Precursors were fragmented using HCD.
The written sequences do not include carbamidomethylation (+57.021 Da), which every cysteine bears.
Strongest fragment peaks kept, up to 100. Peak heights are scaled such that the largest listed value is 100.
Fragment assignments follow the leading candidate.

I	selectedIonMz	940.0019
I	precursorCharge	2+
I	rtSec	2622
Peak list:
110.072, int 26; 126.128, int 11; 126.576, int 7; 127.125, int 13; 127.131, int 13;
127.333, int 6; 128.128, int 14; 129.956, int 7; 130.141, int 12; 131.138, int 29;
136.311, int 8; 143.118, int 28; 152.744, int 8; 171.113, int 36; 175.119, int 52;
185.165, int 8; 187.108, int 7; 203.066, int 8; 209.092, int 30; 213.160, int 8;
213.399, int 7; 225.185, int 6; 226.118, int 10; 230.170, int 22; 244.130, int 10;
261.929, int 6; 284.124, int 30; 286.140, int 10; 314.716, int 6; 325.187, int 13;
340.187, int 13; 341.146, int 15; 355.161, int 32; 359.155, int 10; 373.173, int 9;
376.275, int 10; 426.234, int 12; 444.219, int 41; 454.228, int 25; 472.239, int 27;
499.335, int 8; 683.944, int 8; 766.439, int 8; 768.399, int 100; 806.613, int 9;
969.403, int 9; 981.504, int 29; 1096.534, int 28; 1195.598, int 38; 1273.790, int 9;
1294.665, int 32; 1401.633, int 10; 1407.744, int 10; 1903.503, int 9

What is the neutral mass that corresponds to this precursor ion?
1877.989 Da [(m/z − 1.00728) × 2].

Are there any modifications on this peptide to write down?
No.

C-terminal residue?
R (arginine).

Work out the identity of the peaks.
- a2, 143.118
- b2, 171.113
- y1, 175.119
- int VI-28, 185.165
- int SV, 187.108
- int DS, 203.066
- int VI, 213.160
- int PQ, 226.118
- b3, 286.140
- int VPQ, 325.187
- b4-18, 355.161
- b4, 373.173
- y4, 444.219
- b5-18, 454.228
- b5, 472.239
- y7, 768.399
- y9, 981.504
- y10, 1096.534
- y11, 1195.598
- y12, 1294.665
- y13, 1407.744

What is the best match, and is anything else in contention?
GIDSVIVVDNVPQVGPDR (prob. 0.99)

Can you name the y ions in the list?
y1, y4, y7, y9, y10, y11, y12 and y13.

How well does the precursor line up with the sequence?
Expected m/z 939.9996; deviation +2.4 ppm.

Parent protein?
Eukaryotic translation initiation factor 3 subunit B (EIF3B, P55884), residues 182 to 199.